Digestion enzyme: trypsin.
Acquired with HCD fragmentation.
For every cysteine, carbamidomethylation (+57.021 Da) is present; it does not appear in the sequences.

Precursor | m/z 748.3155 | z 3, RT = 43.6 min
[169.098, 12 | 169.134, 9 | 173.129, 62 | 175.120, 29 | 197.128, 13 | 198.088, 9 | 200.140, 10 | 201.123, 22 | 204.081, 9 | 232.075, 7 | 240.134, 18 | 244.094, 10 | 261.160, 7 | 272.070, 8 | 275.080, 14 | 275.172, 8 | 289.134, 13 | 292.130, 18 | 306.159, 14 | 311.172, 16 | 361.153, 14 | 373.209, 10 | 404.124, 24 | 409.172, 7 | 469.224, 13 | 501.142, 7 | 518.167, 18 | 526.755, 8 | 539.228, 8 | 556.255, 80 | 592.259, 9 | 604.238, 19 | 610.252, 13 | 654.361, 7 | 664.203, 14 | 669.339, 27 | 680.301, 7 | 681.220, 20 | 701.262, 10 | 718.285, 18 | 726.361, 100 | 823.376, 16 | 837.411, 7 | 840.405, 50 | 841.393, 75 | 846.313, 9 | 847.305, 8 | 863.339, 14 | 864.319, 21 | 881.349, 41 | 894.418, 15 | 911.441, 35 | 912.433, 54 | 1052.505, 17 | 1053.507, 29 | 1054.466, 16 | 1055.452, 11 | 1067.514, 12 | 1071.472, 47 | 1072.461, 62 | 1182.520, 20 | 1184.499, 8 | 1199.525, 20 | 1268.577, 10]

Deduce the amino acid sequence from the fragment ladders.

Precursor m/z = 748.3155, charge = 3+, neutral mass = 2241.925 Da.

Reading the y ions from the C-terminus, with water plus a proton (19.018) as the start:
y1 175.120: +156.102 = R
y2 306.159: +131.039 = M
y3 469.224: +163.065 = Y
y4 556.255: +87.031 = S
y5 669.339: +113.084 = L/I
y6 726.361: +57.022 = G
y7 840.405: +114.044 = N
y8 911.441: +71.036 = A
y9 1071.472: +160.031 = C(+57.02)
y10 1199.525: +128.053 = Q
MH+ minus the last y ion: 1043.41 = residues left unassigned

b series, N-terminal residue first, counted from a proton (1.007):
b2 201.123: +200.116 = a gap (could be L/I + S, or T + V, in either order)
b3 361.153: +160.030 = C(+57.02)
b5 604.238: +243.085 = a gap (could be D + Q, or E + N, or G + W, in either order)
b6 718.285: +114.047 = N
b7 881.349: +163.064 = Y

The complement of y 1199.525 lies 163.07 from b 881.349: Y

Together the steps give <gap 200.116>C<gap 243.085>NYYQCANGLSYMR, with each open stretch written as its mass. Read L as L or I.

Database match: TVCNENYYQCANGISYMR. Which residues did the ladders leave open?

200.116 = TV (calculated 200.116)
243.085 = NE (calculated 243.086)
Its calculated mass is 2241.924 Da, and the precursor gives 2241.925.

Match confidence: 99%
Fragment assignments:
173.129,a2
175.120,y1
201.123,b2
204.081,int. CA-CO
232.075,int. CA
244.094,int. NE
275.080,int. CN
289.134,y2-NH3
292.130,int. YQ
306.159,y2
361.153,b3
404.124,int. CNE
469.224,y3
518.167,int. CNEN
539.228,y4-NH3
556.255,y4
604.238,b5
669.339,y5
701.262,b6-NH3
718.285,b6
726.361,y6
823.376,y7-NH3
840.405,y7
863.339,b7-H2O
864.319,b7-NH3
881.349,b7
894.418,y8-NH3
911.441,y8
1071.472,y9
1199.525,y10